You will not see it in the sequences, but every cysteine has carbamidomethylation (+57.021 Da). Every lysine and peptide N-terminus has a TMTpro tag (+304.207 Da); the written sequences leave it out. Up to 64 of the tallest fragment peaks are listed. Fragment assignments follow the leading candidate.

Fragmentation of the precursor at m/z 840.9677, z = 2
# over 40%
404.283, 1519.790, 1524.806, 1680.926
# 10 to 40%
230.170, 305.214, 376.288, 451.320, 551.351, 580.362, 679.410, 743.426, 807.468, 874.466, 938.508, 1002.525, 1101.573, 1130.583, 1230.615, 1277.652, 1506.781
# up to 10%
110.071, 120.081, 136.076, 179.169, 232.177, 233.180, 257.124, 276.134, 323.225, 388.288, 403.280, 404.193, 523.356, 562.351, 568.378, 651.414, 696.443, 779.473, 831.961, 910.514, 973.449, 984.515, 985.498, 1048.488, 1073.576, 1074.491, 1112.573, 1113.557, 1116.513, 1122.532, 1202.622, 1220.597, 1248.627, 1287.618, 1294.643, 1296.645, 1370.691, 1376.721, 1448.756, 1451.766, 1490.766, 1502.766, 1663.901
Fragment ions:
* 120.081 = imm(F)
* 136.076 = imm(Y)
* 257.124 = QQ internal
* 276.134 = FQ internal
* 305.214 = whole tag
* 376.288 = a1
* 404.193 = FQQ internal
* 404.283 = b1
* 451.320 = y1
* 523.356 = a2
* 551.351 = b2
* 562.351 = y2-H2O
* 580.362 = y2
* 651.414 = a3
* 679.410 = b3
* 743.426 = y3
* 779.473 = a4
* 807.468 = b4
* 831.961 = parent-H2O²⁺
* 874.466 = y4
* 910.514 = a5
* 938.508 = b5
* 984.515 = y5-H2O
* 985.498 = y5-NH3
* 1002.525 = y5
* 1073.576 = a6
* 1101.573 = b6
* 1112.573 = y6-H2O
* 1113.557 = y6-NH3
* 1130.583 = y6
* 1202.622 = a7
* 1230.615 = b7
* 1277.652 = y7
* 1680.926 = parent
ID: VFQQMYEK
P(correct): 0.99
Other candidates: none close
Share of listed intensity explained: 64% | Neutral mass: 1679.921 Da

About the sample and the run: Origin (species): Rattus norvegicus. Sample conditions: material: hippocampus; time: young adult (8 weeks old at start); tmt mix: ethanol gavage and water gavage rats; fraction: 13. Digest: trypsin. MS/MS acquired on Q Exactive HF.